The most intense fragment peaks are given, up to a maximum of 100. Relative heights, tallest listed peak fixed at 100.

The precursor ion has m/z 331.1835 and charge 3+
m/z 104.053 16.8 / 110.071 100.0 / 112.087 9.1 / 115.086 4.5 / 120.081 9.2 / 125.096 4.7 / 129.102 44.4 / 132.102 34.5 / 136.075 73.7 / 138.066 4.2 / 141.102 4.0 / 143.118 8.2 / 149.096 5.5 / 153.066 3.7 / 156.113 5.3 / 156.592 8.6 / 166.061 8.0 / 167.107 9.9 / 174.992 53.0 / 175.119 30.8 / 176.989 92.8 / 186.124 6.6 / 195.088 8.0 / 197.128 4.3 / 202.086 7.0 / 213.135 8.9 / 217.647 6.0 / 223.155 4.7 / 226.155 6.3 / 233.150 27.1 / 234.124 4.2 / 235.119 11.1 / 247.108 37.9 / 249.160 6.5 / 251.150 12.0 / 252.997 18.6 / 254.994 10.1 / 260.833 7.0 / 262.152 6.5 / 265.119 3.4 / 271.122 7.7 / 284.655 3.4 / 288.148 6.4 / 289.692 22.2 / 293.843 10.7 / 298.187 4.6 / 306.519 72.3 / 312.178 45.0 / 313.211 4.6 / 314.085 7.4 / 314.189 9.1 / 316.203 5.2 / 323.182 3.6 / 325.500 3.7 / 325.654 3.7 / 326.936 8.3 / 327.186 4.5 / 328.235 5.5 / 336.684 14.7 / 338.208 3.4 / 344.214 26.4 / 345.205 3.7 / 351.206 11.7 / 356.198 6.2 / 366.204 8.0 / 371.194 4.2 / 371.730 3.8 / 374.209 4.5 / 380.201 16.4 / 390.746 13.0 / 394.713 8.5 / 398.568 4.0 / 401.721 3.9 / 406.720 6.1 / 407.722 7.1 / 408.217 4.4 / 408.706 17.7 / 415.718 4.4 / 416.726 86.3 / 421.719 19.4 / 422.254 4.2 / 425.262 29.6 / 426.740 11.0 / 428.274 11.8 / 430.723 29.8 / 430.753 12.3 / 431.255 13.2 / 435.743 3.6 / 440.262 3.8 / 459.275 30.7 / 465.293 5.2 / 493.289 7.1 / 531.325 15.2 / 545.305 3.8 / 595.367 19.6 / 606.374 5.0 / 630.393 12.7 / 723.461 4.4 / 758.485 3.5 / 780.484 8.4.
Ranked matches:
1) MRVERSTL: very likely, 90%
PTMs: none
Chemical formula: C40H74N14O13S
Calculated monoisotopic mass: 990.5280 Da
Error: +0.6 ppm
Matched intensity: 14%
Bonds covered: 5 of 7
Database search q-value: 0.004
Organism: Homo sapiens
Stretches of unproven order: V3-R5
Fragment ions:
104.05	immonium M
112.09	immonium R-NH3
132.10	y1
233.15	y2
271.12	b2-NH3
288.15	b2
336.68	b5^2
371.19	b6-H2O^2
380.20	b6^2
421.72	b7-H2O^2
430.72	b7^2
430.75	y7^2
431.26	y7^2 iso1

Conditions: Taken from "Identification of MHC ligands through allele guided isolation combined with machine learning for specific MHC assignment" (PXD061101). The specimen is from Homo sapiens. The study tests how the acetonitrile concentration used to elute MHC class I ligands from C18 cartridges changes which ligands are recovered, including modified peptides and allele-specific ligands. Immunoprecipitated MHC eluates from one cell line lysate were split and eluted with 5%, 20%, 35%, 50% acetonitrile or a sequential mix. The data also support a new MHC class I ligand prediction algorithm. Sample conditions: strain: LP-1; material: cell line MHC class I immunopeptides; extract: 50% acetonitrile C18 elution. Enzyme field: none; sample not digested. Fragment spectra were generated by HCD and measured on Q Exactive.